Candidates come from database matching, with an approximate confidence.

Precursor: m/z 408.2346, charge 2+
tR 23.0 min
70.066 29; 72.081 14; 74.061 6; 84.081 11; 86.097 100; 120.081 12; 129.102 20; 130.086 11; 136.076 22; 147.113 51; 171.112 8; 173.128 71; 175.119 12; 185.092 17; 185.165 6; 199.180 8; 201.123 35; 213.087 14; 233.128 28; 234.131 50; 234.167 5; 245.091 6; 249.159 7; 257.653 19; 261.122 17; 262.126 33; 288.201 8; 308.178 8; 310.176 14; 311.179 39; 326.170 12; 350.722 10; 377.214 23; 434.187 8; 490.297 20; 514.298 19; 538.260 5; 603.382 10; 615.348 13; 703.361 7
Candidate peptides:
- DPLITTR, probability 75%
- SITPELR, probability 20%
The fragments do not clearly separate these candidates.
Precursor neutral mass: 814.455 Da
Assigned peaks, assuming the first: y1 175.119 | y3 377.214 | y4 490.297 | y5 603.382 | y6^2 350.722 | b2 213.087 | b3 326.170 | a2 185.092 | immonium P 70.066 | immonium T 74.061 | immonium L/I 86.097

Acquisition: The sample is from Psylliodes chrysocephalus. Sample conditions: material: whole body, adult females (pool of 4). The protein sample was treated with trypsin for digestion. Fragmentation by HCD; spectra measured on Q Exactive.